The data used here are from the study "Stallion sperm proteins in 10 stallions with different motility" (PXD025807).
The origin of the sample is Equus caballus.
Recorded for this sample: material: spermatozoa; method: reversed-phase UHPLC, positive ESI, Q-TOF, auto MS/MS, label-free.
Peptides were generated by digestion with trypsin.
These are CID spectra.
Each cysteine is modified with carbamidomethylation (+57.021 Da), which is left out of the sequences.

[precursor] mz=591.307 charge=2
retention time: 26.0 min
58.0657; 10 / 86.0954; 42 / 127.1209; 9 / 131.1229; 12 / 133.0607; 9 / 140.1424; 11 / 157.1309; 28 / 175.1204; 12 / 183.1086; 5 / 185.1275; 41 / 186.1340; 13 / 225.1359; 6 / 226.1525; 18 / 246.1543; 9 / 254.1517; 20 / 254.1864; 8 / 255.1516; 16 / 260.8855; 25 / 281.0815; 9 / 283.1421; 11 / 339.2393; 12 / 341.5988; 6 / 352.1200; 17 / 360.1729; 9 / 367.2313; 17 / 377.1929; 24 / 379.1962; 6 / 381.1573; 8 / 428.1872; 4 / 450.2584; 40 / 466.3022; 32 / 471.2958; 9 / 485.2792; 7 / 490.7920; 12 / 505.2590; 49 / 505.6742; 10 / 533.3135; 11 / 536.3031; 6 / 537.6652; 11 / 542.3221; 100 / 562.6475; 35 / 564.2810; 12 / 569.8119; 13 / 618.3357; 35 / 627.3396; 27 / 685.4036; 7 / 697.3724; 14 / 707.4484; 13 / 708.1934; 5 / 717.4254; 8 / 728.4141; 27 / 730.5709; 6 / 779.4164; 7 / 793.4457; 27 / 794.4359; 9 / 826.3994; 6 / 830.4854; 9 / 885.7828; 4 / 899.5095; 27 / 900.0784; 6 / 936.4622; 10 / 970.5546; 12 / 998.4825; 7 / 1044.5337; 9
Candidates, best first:
1) LAS[+79.9663]LVIQMAR - 0.99
PTMs: phosphorylation on S3
Calculated monoisotopic mass: 1180.6039 Da
Share of listed intensity explained: 54%
Source protein: A-kinase anchoring protein 4 (AKAP4, F6Y5Z4)
Species: Equus caballus
Precursor neutral mass: 1180.599 Da
Order not fixed by the main ion series: L1-A2, L4-V5
Ion assignments: 175.1204 (y1), 246.1543 (y2), 377.1929 (y3), 505.2590 (y4), 618.3357 (y5), 830.4854 (y7), 185.1275 (b2), 352.1200 (b3), 564.2810 (b5), 936.4622 (b8), 360.1729 (y3-17), 899.5095 (y8-98), 450.2584 (y8-98(2+)), 970.5546 (y9-98), 254.1517 (b3-98), 367.2313 (b4-98), 466.3022 (b5-98), 707.4484 (b7-98), 157.1309 (a2), 542.3221 (prec-98(2+)), 86.0954 (immonium L/I)